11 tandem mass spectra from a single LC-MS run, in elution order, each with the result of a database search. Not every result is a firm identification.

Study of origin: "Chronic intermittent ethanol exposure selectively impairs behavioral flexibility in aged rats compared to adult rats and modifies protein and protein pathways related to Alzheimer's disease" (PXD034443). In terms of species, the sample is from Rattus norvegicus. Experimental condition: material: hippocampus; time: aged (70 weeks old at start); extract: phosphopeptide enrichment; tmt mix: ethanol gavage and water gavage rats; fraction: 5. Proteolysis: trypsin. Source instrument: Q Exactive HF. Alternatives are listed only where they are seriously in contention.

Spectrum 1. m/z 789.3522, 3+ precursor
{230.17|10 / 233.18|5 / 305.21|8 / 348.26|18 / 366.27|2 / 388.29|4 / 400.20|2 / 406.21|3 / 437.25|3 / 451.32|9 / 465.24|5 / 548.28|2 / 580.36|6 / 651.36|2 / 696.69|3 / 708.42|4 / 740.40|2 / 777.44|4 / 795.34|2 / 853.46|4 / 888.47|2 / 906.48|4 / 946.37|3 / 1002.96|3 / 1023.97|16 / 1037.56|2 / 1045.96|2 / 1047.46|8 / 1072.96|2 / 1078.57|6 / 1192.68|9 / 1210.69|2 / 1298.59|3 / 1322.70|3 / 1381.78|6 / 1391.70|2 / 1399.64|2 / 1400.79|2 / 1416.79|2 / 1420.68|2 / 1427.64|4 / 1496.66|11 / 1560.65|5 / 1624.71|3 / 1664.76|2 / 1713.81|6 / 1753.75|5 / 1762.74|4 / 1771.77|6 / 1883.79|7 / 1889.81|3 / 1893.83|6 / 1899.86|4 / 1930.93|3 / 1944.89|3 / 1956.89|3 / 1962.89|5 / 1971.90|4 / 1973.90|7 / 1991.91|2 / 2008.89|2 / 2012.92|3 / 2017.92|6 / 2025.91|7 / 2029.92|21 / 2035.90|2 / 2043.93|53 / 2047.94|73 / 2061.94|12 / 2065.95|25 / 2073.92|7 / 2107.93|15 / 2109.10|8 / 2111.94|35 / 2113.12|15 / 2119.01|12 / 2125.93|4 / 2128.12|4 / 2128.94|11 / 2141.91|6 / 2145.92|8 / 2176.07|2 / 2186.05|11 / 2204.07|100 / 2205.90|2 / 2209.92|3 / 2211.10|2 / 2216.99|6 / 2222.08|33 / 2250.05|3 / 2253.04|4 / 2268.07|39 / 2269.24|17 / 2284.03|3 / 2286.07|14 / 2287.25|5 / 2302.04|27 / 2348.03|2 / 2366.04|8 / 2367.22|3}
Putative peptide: [TMTpro]-C[Carbamidomethyl]M[Oxidation]SC[Carbamidomethyl]SPYRES[Phospho]QEK[TMTpro], 90%
Formula: C81[13C]14H155N22[15N]4O35PS3
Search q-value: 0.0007
Protein match: Receptor-type tyrosine-protein phosphatase zeta (Ptprz1, Q62656)
Protein's organism: Rattus norvegicus
Marked peaks: y1 451.32, y2 580.36, y3 708.42, y8 1420.68, b1 465.24, b5 946.37, y4-H3PO4 777.44, y5-H3PO4 906.48, y8-H3PO4 1322.70, y12-H2O 1883.79, b2-CH4SO 548.28, b4-CH4SO 795.34, b8-CH4SO 1298.59, b9-CH4SO 1427.64, b10-H3PO4 1560.65, a1 437.25, precursor 2366.04, tag ion 305.21

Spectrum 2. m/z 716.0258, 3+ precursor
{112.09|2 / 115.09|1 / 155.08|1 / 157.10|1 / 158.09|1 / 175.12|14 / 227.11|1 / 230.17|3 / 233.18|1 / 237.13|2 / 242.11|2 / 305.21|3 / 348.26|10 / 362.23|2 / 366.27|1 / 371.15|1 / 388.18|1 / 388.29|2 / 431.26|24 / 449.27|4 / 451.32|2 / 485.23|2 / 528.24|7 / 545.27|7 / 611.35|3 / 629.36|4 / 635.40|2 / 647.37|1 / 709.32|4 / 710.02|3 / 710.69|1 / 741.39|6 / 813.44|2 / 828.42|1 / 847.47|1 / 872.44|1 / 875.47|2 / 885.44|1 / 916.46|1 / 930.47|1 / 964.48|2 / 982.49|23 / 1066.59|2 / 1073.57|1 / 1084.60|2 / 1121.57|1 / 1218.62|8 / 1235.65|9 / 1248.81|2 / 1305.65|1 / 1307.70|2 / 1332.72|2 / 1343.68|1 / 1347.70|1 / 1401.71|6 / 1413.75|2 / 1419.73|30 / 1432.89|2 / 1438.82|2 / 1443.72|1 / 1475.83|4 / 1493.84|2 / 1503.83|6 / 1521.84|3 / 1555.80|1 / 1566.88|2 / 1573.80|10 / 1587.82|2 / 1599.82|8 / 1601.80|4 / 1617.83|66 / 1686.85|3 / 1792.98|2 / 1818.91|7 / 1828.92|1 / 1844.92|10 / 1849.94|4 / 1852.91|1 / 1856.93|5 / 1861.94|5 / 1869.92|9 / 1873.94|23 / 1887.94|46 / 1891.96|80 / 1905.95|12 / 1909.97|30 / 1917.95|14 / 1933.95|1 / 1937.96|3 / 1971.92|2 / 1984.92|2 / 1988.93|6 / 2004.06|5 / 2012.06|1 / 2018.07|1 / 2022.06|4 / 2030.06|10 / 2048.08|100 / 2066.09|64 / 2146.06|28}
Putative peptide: [TMTpro]-GSPT[Phospho]PSPRPGSPVPGSER, 45% / [TMTpro]-GS[Phospho]PTPSPRPGSPVPGSER, 45%
Too few site-determining ions to place the modification firmly.
Marked peaks, assuming the first: y1 175.12, y5 545.27, y7 741.39, y8 828.42, y9 885.44, y10 982.49, y12 1235.65, y14 1419.73, b1 362.23, b2 449.27, b13 1601.80, y1-NH3 158.09, y5-NH3 528.24, y10-H2O 964.48, y11-NH3 1121.57, y12-NH3 1218.62, y13-NH3 1305.65, y14-H2O 1401.71, y16-H3PO4 1599.82, y17-H3PO4 1686.85, b2-H2O 431.26, b4-H3PO4 629.36, b4-H2O 709.32, b6-H3PO4 813.44, b8-H3PO4 1066.59, b11-H3PO4 1307.70, b13-H3PO4 1503.83, a13 1573.80, precursor-H2O(3+) 710.02, precursor 2146.06, internal-PGS 242.11, internal-PGSE 371.15, R-NH3 immonium 112.09, tag ion 305.21

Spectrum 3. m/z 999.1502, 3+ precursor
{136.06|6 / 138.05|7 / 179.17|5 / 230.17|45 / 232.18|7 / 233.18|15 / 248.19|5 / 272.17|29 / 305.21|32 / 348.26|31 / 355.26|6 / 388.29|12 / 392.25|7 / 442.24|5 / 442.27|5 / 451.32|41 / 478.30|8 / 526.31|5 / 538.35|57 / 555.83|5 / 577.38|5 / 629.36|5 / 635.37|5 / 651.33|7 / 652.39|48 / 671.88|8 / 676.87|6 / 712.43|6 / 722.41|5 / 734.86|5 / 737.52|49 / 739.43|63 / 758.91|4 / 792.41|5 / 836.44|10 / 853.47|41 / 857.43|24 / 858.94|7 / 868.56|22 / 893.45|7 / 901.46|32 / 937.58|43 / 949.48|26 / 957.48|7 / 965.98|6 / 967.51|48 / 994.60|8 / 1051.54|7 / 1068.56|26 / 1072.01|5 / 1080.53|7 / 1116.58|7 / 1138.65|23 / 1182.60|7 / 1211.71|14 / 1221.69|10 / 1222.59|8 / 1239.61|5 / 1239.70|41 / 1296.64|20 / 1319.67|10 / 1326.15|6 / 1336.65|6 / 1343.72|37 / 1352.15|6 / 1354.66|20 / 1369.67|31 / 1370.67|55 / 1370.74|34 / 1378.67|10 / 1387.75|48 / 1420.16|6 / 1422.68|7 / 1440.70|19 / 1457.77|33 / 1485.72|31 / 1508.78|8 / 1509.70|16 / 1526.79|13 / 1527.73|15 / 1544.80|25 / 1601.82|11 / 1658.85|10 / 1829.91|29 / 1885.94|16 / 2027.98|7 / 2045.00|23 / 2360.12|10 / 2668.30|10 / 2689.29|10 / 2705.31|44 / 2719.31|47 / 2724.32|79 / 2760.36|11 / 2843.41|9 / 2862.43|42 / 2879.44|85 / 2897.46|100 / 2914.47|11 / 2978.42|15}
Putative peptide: [TMTpro]-K[TMTpro]MSGGS[Phospho]TMSSGGGNTNNSNSK[TMTpro], 45% / [TMTpro]-K[TMTpro]MS[Phospho]GGSTMSSGGGNTNNSNSK[TMTpro], 40% / [TMTpro]-K[TMTpro]MSGGST[Phospho]MSSGGGNTNNSNSK[TMTpro], 5%
Too few site-determining ions to place the modification firmly.
Protein match: Ldb1 protein (Ldb1, B2RYF3)
Protein's organism: Rattus norvegicus
Marked peaks, assuming the first: y1 451.32, y2 538.35, y3 652.39, y4 739.43, y5 853.47, y6 967.51, y7 1068.56, y8 1182.60, y10 1296.64, y12 1440.70, y13 1527.73, b1 737.52, b2 868.56, b3(2+) 478.30, b8(2+) 734.86, y3-NH3 635.37, y4-NH3 722.41, y5-NH3 836.44, y7-NH3 1051.54, y9-NH3 1222.59, y11-NH3 1336.65, y12-H2O 1422.68, b3-H2O 937.58, b4-H2O 994.60, b5-H2O(2+) 526.31, b6-H3PO4 1138.65, b7-H3PO4 1239.70, b7-H2O 1319.67, b8-H3PO4 1370.74, b9-H3PO4 1457.77, b10-H3PO4 1544.80, b11-H3PO4 1601.82, b12-H3PO4 1658.85, b14-H3PO4 1829.91, b15-H3PO4(2+) 965.98, b16-H3PO4 2045.00, b19-H3PO4 2360.12, tag ion 305.21

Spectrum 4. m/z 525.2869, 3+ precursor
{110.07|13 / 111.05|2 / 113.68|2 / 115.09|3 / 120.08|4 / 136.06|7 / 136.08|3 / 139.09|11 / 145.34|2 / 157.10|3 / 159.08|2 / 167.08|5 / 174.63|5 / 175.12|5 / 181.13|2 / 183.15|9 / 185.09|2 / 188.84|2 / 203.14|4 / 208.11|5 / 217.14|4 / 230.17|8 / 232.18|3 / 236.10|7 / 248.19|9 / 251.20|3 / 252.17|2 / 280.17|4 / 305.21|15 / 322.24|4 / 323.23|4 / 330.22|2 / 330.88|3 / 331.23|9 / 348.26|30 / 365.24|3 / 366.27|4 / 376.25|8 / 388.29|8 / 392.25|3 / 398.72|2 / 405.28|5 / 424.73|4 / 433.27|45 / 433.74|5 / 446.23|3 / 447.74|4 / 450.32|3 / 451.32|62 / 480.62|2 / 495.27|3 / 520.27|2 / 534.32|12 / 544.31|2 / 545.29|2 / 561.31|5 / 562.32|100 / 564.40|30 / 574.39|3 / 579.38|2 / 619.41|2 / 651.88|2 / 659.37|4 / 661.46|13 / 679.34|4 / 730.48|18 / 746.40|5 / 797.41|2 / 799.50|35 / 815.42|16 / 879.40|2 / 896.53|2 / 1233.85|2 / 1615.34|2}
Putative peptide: [TMTpro]-QEPSS[Phospho]PLK[TMTpro], 98%
Formula: C54[13C]14H115N12[15N]4O23P
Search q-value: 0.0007
Protein match: Tyrosine-protein phosphatase non-receptor type 13 (Ptpn13, G3V9S3)
Protein's organism: Rattus norvegicus
Marked peaks: y1 451.32, y2 564.40, y3 661.46, y3(2+) 331.23, b1 433.27, b2 562.32, b3 659.37, b4 746.40, y4-H3PO4 730.48, b2-H2O 544.31, b2-NH3 545.29, b5-H3PO4 815.42, a1 405.28, a2 534.32, internal-PS-CO 157.10, internal-PS-H2O 167.08, internal-PS 185.09, tag ion 305.21

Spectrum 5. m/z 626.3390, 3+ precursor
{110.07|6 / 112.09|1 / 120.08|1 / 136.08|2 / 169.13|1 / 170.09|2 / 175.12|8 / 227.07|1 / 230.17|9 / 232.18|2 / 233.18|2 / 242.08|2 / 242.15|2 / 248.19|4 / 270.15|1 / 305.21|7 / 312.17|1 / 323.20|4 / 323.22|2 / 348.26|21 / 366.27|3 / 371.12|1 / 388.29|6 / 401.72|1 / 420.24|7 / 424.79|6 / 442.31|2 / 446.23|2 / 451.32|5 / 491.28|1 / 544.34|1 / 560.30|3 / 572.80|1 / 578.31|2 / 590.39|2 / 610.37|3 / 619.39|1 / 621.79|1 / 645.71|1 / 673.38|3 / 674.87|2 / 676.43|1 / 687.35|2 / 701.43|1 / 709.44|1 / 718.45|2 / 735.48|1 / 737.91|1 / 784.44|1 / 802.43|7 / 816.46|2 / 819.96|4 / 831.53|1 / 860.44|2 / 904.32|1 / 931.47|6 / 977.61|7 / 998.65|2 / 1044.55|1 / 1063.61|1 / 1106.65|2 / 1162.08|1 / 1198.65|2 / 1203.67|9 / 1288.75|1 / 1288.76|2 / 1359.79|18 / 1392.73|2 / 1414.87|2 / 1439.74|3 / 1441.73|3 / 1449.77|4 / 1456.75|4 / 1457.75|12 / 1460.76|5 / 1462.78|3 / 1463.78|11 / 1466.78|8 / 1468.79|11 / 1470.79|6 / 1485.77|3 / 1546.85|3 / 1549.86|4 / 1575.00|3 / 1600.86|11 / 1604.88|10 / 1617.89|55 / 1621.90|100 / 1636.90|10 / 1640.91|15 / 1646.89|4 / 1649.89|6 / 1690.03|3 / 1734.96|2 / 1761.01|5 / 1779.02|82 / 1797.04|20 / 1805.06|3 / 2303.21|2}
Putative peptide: [TMTpro]-DAS[Phospho]LEELQK[TMTpro]R, 99%
Formula: C65[13C]14H136N17[15N]4O28P
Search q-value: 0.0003
Protein match: Stathmin-3 (Stmn3, Q9JHU6)
Protein's organism: Rattus norvegicus
Marked peaks: y1 175.12, y3 735.48, y4(2+) 424.79, y5 977.61, y6 1106.65, y7(2+) 610.37, b1 420.24, b2 491.28, y2-NH3 590.39, y3-NH3 718.45, y4-NH3 831.53, y8-H3PO4 1288.75, y9-H3PO4 1359.79, b3-H3PO4 560.30, b4-H3PO4 673.38, b5-H3PO4 802.43, b6-H3PO4 931.47, b7-H3PO4 1044.55, R-NH3 immonium 112.09, tag ion 305.21

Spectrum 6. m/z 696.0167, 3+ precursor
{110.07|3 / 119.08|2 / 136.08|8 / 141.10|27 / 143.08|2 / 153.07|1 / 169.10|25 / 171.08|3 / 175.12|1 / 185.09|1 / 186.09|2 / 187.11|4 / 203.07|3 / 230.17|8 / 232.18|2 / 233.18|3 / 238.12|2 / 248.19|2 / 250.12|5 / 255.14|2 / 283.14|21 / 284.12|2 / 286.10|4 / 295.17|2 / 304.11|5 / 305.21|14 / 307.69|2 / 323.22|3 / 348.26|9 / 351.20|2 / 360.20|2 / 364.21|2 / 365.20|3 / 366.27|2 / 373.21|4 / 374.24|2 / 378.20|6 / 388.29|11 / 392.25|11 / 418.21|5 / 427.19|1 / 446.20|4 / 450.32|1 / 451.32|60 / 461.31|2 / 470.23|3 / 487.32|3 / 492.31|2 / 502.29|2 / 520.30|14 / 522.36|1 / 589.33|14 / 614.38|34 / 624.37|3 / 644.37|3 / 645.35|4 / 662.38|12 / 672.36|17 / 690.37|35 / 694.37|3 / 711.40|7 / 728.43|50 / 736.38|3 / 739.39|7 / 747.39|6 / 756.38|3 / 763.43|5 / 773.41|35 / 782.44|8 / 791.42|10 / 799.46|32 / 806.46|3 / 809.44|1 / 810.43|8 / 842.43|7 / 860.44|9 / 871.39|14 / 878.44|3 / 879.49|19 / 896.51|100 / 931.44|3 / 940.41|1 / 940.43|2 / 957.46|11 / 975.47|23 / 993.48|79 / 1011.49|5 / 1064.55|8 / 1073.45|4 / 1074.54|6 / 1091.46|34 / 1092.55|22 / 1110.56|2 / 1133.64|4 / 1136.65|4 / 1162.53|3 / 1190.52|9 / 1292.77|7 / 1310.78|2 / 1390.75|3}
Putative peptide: [TMTpro]-SQS[Phospho]TTSDVPANYK[TMTpro], 95%
Formula: C74[13C]14H143N18[15N]4O33P
Protein match: TBC domain-containing protein (Tbc1d22b, A6JJV3)
Protein's organism: Rattus norvegicus
Marked peaks: y1 451.32, y2 614.38, y2(2+) 307.69, y3 728.43, y4 799.46, y5 896.51, b1 392.25, b2 520.30, b7 1091.46, b8 1190.52, y3-NH3 711.40, y4-NH3 782.44, y5-NH3 879.49, b2-H2O 502.29, b3-H3PO4 589.33, b4-H3PO4 690.37, b5-H3PO4 791.42, b5-H2O 871.39, b6-H3PO4 878.44, b7-H3PO4 993.48, b7-H2O 1073.45, b8-H3PO4 1092.55, a2 492.31, a8 1162.53, internal-PA-CO 141.10, internal-PA 169.10, internal-AN 186.09, internal-SD 203.07, internal-PAN 283.14, internal-TSD-H2O 286.10, internal-TSD 304.11, internal-PANY 446.20, Y immonium 136.08, tag ion 305.21

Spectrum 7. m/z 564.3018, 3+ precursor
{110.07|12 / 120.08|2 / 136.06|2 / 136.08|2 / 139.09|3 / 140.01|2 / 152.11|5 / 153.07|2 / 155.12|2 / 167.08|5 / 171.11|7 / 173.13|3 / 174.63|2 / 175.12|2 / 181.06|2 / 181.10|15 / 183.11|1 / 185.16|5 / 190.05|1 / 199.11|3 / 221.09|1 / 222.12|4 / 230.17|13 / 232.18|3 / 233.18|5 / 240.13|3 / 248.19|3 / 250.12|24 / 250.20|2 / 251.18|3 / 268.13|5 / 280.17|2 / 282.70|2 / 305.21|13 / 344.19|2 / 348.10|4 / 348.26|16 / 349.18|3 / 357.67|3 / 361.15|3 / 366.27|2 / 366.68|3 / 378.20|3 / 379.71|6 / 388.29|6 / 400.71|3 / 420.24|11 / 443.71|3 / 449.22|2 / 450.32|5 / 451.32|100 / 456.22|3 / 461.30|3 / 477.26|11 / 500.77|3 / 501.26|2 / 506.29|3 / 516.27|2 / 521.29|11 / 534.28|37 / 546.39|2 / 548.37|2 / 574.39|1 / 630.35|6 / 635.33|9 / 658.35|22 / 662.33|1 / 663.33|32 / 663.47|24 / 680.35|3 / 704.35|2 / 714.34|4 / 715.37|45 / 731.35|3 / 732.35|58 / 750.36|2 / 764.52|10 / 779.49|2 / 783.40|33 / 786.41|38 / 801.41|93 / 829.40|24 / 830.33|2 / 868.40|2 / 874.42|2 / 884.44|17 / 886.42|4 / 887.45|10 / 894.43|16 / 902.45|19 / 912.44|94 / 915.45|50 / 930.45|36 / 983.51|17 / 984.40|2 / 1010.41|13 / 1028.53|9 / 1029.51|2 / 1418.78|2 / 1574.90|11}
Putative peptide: [TMTpro]-DGGES[Phospho]PTVLK[TMTpro], 99%
Formula: C58[13C]14H122N13[15N]4O26P
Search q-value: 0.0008
Protein match: Organic cation/carnitine transporter 2 (Slc22a5, O70594)
Protein's organism: Rattus norvegicus
Marked peaks: y1 451.32, y2(2+) 282.70, y3 663.47, y4 764.52, b1 420.24, b2 477.26, b3 534.28, b4 663.33, b5 830.33, y2-H2O 546.39, b3-H2O 516.27, b5-H3PO4 732.35, b6-H3PO4 829.40, b7-H3PO4 930.45, b7-H2O 1010.41, b8-H3PO4 1029.51, a3 506.29, a4 635.33, tag ion 305.21

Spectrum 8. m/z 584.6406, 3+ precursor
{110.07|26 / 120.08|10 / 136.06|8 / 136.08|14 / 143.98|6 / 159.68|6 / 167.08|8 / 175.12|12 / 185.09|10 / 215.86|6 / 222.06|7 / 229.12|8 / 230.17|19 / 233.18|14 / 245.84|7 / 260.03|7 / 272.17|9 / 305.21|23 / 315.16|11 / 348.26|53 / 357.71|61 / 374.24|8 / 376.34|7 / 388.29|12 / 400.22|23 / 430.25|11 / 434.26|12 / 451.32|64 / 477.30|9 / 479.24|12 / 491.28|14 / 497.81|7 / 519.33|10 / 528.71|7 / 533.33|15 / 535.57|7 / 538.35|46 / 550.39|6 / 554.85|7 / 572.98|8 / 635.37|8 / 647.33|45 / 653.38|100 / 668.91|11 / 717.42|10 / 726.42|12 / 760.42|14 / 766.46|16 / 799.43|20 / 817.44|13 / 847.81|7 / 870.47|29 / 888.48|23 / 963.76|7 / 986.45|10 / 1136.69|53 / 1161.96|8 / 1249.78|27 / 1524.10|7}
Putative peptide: [TMTpro]-EGS[Phospho]SIGAIDSK[TMTpro], 55% / [TMTpro]-EGSS[Phospho]IGAIDSK[TMTpro], 45%
Too few site-determining ions to place the modification firmly.
Marked peaks, assuming the first: y1 451.32, y2 538.35, y3 653.38, y4 766.46, b1 434.26, b2 491.28, b7 986.45, y3-H2O 635.37, b4-H3PO4 647.33, b5-H3PO4 760.42, b6-H3PO4 817.44, b7-H3PO4 888.48, tag ion 305.21

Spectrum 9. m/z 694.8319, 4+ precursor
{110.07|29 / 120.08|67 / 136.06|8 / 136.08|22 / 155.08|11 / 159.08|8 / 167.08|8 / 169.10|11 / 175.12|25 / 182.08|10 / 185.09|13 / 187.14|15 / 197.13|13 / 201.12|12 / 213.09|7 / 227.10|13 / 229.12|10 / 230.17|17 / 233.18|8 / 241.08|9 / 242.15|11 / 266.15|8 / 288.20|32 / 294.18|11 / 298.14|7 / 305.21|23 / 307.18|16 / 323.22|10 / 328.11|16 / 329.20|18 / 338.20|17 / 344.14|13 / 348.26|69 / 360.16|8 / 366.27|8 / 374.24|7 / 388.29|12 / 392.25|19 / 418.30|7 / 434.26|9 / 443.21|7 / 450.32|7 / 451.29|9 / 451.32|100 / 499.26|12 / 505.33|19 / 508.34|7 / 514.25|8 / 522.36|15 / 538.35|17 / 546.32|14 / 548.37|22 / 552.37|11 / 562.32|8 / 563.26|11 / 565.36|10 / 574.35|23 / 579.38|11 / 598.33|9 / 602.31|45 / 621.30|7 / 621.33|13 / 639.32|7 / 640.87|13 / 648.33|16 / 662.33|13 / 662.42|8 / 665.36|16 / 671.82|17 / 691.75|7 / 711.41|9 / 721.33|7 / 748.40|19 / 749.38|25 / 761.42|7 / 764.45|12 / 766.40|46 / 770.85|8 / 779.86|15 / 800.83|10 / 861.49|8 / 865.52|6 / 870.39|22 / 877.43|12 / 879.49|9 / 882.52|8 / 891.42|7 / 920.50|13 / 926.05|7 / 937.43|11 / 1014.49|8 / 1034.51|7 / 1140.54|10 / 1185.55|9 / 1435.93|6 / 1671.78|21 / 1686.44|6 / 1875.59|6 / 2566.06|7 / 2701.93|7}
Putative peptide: [TMTpro]-SIC[Carbamidomethyl]TLQITDTTGS[Phospho]HQFPAMQR, 80% / [TMTpro]-SIC[Carbamidomethyl]TLQITDTT[Phospho]GSHQFPAMQR, 15%
Too few site-determining ions to place the modification firmly.
Marked peaks, assuming the first: y1 175.12, y5 602.31, y6 749.38, y7 877.43, y8 1014.49, b1 392.25, b2 505.33, b3 665.36, b4 766.40, b5 879.49, y10-H3PO4 1140.54, y11-H3PO4(2+) 621.30, y12-H3PO4(2+) 671.82, y14-H3PO4(2+) 779.86, y15-H3PO4 1671.78, b4-H2O 748.40, b5-H2O 861.49, H immonium 110.07, F immonium 120.08, tag ion 305.21

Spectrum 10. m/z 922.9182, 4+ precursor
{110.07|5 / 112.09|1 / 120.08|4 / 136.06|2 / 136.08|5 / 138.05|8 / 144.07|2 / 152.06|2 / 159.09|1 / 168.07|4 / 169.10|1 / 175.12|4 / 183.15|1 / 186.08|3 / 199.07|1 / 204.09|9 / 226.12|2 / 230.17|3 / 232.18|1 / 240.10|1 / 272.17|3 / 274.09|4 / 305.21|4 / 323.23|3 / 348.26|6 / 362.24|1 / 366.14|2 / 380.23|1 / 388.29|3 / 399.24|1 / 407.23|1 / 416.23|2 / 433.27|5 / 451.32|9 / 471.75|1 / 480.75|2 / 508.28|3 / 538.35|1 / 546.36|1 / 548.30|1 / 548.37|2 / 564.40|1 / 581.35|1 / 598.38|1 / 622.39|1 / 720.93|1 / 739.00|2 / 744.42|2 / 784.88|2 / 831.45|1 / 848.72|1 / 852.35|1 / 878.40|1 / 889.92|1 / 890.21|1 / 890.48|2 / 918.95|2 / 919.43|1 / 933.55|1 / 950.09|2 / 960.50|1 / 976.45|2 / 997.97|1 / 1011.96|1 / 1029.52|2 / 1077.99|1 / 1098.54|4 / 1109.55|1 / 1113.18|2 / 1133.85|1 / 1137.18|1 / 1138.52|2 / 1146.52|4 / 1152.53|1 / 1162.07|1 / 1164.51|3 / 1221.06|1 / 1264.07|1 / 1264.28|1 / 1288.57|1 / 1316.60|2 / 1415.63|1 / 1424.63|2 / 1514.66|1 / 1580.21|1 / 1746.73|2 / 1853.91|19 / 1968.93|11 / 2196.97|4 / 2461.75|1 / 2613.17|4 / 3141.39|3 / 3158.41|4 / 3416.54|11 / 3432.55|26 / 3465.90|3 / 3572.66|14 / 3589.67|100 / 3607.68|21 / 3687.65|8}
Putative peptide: [TMTpro]-QLS[Phospho]ESESSLEMDDERYFNEMSAQGLRPR, 75% / [TMTpro]-QLSES[Phospho]ESSLEMDDERYFNEMSAQGLRPR, 20%
Too few site-determining ions to place the modification firmly.
Marked peaks, assuming the first: y1 175.12, y2 272.17, y5 598.38, y7(2+) 399.24, y9(2+) 508.28, y13(2+) 784.88, y15 1853.91, y16 1968.93, y18(3+) 739.00, y21(3+) 848.72, b1 433.27, b2 546.36, y5-NH3 581.35, y15-NH3(2+) 918.95, y16-NH3(2+) 976.45, y18-H2O 2196.97, y21-NH3(2+) 1264.07, y22-H2O 2613.17, y24-NH3(2+) 1415.63, y27-H3PO4 3158.41, b4-H3PO4 744.42, b5-H3PO4 831.45, b6-H3PO4 960.50, b15-H3PO4(2+) 1011.96, b19-H3PO4(2+) 1288.57, b27-H3PO4 3416.54, R-NH3 immonium 112.09, F immonium 120.08, Y immonium 136.08, tag ion 305.21

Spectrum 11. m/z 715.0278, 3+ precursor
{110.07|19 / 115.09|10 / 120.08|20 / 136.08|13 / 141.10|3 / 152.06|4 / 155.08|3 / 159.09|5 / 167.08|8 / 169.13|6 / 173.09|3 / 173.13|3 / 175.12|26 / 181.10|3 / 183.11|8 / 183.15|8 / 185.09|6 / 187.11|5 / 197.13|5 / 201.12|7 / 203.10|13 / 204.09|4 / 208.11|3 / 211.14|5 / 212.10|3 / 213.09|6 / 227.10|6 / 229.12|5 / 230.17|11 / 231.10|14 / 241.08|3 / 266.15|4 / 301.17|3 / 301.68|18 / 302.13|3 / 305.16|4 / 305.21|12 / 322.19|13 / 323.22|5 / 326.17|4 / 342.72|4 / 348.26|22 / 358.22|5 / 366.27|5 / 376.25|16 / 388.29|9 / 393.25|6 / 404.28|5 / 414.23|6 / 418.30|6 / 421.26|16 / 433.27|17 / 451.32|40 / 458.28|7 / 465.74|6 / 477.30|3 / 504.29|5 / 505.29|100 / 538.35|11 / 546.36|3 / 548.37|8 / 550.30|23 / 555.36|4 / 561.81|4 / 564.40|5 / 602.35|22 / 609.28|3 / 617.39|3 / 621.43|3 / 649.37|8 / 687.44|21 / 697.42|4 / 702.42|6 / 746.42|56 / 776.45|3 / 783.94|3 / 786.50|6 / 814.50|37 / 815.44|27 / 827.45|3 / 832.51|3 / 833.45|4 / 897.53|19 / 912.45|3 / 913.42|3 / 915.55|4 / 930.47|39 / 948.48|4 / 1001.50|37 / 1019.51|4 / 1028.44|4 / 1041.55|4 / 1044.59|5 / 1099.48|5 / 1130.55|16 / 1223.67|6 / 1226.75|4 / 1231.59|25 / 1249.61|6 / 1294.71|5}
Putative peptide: [TMTpro]-AEPLVTEADS[Phospho]PVEVFR, 99%
Formula: C86[13C]7H149N20[15N]2O33P
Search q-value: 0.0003
Protein match: RCG37259 (Nrsn2, F7F9Q0)
Protein's organism: Rattus norvegicus
Marked peaks: y1 175.12, y2 322.19, y3 421.26, y4 550.30, y5 649.37, y6 746.42, y7 913.42, y8 1028.44, y9 1099.48, b1 376.25, b2 505.29, b3 602.35, b5 814.50, b6 915.55, b7 1044.59, y2-NH3 305.16, y7-H3PO4 815.44, y8-H3PO4 930.47, y8-H3PO4(2+) 465.74, y9-H3PO4 1001.50, y10-H3PO4 1130.55, y11-H3PO4 1231.59, b4-H2O 697.42, b6-H2O 897.53, a1 348.26, a2 477.30, a5 786.50, internal-PV-CO 169.13, internal-VT-CO 173.13, internal-VT-H2O 183.11, internal-PL-CO 183.15, internal-PV 197.13, internal-VT 201.12, internal-TE-CO 203.10, internal-PL 211.14, internal-TE-H2O 213.09, internal-EP 227.10, internal-VE 229.12, internal-TE 231.10, internal-TEA 302.13, internal-PVE 326.17, F immonium 120.08, tag ion 305.21